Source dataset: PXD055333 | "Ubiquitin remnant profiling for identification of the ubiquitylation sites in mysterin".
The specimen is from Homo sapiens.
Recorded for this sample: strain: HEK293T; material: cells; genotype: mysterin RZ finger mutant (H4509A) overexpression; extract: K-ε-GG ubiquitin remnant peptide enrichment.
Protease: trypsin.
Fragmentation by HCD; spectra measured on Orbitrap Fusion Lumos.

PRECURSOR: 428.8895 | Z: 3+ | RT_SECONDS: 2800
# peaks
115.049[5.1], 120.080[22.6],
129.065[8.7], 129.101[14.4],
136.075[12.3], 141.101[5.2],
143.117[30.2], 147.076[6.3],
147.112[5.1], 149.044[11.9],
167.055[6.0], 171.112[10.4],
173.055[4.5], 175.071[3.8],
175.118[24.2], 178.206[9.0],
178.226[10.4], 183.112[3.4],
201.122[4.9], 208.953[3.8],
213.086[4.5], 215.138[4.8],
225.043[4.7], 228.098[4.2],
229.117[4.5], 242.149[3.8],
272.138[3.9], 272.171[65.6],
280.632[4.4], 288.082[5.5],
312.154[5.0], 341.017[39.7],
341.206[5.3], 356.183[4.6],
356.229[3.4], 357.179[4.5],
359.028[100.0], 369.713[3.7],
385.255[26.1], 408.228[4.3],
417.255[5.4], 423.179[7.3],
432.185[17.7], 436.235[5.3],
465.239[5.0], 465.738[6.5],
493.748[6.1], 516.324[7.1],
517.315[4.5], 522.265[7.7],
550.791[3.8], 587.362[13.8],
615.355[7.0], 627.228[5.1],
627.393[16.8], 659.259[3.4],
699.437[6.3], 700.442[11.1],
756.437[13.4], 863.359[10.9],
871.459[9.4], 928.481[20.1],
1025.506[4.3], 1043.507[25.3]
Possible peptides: {"AGLDGDEK[GG]LPR": 0.99}
Mods: a diglycine remnant of ubiquitin on K8
Elemental formula: C53H89N17O20
Precursor error: -0.2 ppm
Share of listed intensity explained: 33%
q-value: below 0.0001
Species: Homo sapiens
Order taken from the database: A1-G2
What each peak is:
b2: 129.065
y1: 175.118
b3: 242.149
y2: 272.171
int(DGD): 288.082
b4: 357.179
y5-H2O²⁺: 369.713
y3: 385.255
y6²⁺: 436.235
y4: 627.393
y5: 756.437
y6: 871.459
y7: 928.481
y8-H2O: 1025.506
y8: 1043.507